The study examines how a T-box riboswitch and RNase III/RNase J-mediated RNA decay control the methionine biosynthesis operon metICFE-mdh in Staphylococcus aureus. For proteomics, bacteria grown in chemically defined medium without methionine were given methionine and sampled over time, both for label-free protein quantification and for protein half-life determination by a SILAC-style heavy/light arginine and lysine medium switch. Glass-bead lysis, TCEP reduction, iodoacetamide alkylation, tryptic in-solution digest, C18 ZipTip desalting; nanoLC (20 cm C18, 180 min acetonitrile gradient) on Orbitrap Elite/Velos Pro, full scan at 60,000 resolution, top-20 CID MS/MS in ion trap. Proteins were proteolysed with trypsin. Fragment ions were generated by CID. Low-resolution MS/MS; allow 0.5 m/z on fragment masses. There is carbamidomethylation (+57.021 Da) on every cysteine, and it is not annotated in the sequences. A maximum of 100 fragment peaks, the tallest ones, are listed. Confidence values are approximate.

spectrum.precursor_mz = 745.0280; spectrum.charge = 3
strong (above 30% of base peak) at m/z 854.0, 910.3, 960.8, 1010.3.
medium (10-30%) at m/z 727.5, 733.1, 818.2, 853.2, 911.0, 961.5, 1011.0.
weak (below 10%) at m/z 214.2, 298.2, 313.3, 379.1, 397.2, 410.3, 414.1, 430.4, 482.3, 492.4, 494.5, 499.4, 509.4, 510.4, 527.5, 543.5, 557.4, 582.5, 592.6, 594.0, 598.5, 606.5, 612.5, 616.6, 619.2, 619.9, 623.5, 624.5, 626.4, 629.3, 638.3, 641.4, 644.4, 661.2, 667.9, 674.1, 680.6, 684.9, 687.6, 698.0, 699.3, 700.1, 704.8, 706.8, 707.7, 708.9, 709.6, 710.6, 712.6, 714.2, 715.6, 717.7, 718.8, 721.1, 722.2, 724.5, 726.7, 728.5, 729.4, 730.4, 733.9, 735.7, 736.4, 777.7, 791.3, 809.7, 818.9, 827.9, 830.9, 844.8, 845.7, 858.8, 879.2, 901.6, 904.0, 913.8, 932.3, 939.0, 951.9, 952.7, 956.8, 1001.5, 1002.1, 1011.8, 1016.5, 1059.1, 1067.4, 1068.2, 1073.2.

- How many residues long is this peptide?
  It contains 19 residues.

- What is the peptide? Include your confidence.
  1. VNVTLACTECGDR[Label:13C(6)15N(4)]NYITTK[Label:13C(6)15N(2)], probability 99%

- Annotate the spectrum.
  623.5: y10 2+, 818.2: y13 2+ +CTE, 854.0: y14 2+ +A, 910.3: y15 2+ +L, 960.8: y16 2+ +T, 1010.3: y17 2+ +V, 674.1: y17 3+, 1067.4: y18 2+ +N, 313.3: b3 +VNV, 527.5: b5 +TL, 1001.5: y17-H2O 2+, 397.2: b4-NH3, 509.4: b5-H2O, 510.4: b5-NH3

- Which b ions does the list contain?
  b3 and b5.

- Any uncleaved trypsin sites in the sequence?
  Missed sites: 0.